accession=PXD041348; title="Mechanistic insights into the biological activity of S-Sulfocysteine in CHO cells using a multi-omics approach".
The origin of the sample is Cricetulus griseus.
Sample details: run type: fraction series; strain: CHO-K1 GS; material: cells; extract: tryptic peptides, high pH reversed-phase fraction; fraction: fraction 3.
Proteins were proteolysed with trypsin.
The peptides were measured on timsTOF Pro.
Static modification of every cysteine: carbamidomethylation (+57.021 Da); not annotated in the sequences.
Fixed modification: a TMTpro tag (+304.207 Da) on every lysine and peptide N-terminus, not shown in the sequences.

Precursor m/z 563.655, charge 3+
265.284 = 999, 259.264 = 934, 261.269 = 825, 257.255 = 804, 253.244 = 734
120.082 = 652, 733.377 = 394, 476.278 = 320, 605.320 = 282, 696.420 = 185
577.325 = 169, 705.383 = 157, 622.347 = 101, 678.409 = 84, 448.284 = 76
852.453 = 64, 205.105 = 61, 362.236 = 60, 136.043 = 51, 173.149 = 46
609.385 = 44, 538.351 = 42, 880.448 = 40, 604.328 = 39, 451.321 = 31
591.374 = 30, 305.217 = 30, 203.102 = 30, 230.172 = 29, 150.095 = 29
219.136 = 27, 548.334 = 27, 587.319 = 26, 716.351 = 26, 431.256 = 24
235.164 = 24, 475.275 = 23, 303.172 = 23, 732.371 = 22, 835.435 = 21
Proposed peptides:
  GNEQFISASK 99%
Mods: only the fixed ones | Molecular formula: C62[13C]14H123N15[15N]4O23 | Species: Bos taurus | Precursor neutral mass: 1687.943 Da
Fragment annotation:
* 451.321 = y1
* 538.351 = y2
* 609.385 = y3
* 696.420 = y4
* 362.236 = b1
* 476.278 = b2
* 605.320 = b3
* 733.377 = b4
* 880.448 = b5
* 591.374 = y3-H2O
* 678.409 = y4-H2O
* 716.351 = b4-NH3
* 448.284 = a2
* 577.325 = a3
* 705.383 = a4
* 852.453 = a5
* 120.082 = Imm-F